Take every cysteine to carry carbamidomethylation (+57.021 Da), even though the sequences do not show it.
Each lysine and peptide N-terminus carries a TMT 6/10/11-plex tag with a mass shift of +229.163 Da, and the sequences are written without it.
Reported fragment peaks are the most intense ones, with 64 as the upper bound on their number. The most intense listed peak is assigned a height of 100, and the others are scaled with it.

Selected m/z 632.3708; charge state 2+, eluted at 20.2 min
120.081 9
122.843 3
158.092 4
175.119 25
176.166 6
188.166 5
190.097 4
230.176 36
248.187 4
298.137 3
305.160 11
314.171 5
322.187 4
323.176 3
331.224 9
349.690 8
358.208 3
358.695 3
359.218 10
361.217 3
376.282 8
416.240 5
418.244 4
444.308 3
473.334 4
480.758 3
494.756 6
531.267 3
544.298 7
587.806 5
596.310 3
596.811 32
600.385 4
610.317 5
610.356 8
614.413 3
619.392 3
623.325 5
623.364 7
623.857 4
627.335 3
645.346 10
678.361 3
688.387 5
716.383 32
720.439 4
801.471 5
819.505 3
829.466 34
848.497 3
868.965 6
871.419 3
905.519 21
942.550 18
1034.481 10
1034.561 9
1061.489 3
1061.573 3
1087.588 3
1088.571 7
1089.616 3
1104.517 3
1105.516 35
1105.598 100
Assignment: EGQTALLFR, probability 99%
Mods: only the fixed ones | Elemental formula: C54[13C]4H95N14[15N]O16 | Calculated mass: 1262.7186 Da | Precursor error: +6.7 ppm | Source protein: Putative acyl-CoA dehydrogenase AidB (aidB, P33224) | Protein positions: 349-357 | Species: Escherichia coli | Precursor neutral mass: 1262.727 Da | Peptide ends: one end was not made by the enzyme | Order not shown by the fragments: none
Annotated peaks:
m/z 829.466: b6
m/z 716.383: b5
m/z 175.119: y1
m/z 905.519: y8
m/z 942.550: b7
m/z 305.160: y2-NH3
m/z 645.346: b4
m/z 359.218: b1
m/z 120.081: Imm-F
m/z 331.224: a1
m/z 623.364: p-H2O++
m/z 544.298: b3
m/z 801.471: a6
m/z 416.240: b2
m/z 688.387: a5
m/z 418.244: y3-NH3
m/z 720.439: y6
m/z 322.187: y2
m/z 623.857: p-NH3++
m/z 158.092: y1-NH3
m/z 1089.616: b8
m/z 619.392: y5
m/z 627.335: b4-H2O
m/z 848.497: y7

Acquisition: The sample material stems from Escherichia coli. Sample details: strain: DH5-alpha; material: cell lysate digest; medium: LB broth. Digest: trypsin. Which instrument and fragmentation? Orbitrap Fusion and HCD.